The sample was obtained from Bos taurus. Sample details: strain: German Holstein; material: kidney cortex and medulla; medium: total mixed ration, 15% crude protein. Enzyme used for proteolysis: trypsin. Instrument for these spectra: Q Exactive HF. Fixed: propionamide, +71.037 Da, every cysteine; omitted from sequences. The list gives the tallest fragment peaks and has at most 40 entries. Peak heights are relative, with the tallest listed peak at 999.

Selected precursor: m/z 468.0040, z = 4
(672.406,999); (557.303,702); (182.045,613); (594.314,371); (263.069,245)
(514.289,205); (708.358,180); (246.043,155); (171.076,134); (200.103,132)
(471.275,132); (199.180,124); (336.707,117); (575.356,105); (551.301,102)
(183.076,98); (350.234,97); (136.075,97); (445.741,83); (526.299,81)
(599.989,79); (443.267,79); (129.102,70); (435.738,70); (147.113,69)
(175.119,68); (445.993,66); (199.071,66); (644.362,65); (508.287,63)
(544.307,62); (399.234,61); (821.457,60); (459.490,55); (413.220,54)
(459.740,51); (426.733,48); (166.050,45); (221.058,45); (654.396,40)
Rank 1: AQEEAGRLEADRLAALR (good)
PTMs: none; Elemental formula: C77H133N27O27; Monoisotopic mass: 1867.9864 Da; Precursor mass error: +0.3 ppm; Bonds covered: 7 of 16; Protein match: Ezrin (EZR, P31976); Location: 382-398; Species: Bos taurus; Order not shown by the fragments: A5-E9, A10-D11, R12-L16
Peak identities: [(175.119, "y1"), (183.076, "b2-NH3"), (200.103, "b2"), (350.234, "y6^2"), (399.234, "y7-NH3^2"), (443.267, "y8^2"), (471.275, "y13^3"), (514.289, "y14^3"), (557.303, "y15^3"), (599.989, "y16^3")]